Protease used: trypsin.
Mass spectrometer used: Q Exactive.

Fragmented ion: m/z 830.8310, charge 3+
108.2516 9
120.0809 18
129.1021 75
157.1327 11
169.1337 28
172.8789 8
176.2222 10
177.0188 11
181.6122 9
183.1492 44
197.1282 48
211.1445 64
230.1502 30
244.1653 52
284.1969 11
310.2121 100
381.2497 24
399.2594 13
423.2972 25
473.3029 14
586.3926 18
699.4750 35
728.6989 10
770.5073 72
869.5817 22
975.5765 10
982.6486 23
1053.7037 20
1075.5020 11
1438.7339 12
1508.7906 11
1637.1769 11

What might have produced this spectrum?
LPVIASLEKLDEEALVAILTKPK
Probability correct: 0.99
Lower-ranked matches: nothing close

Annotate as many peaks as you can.
310.21 b3
129.10 y1-H2O
770.51 y7
211.14 b2
244.17 y2
197.13 PV internal
183.15 a2
699.48 y6
230.15 TK internal
169.13 PV-CO internal
423.30 b4
381.25 PVIA internal
869.58 y8
1053.70 y10
586.39 y5
473.30 y4
399.26 AILT internal
284.20 VIA internal

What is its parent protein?
ATP-dependent Clp protease ATP-binding subunit ClpX (clpX, P50866), residues 302 to 324.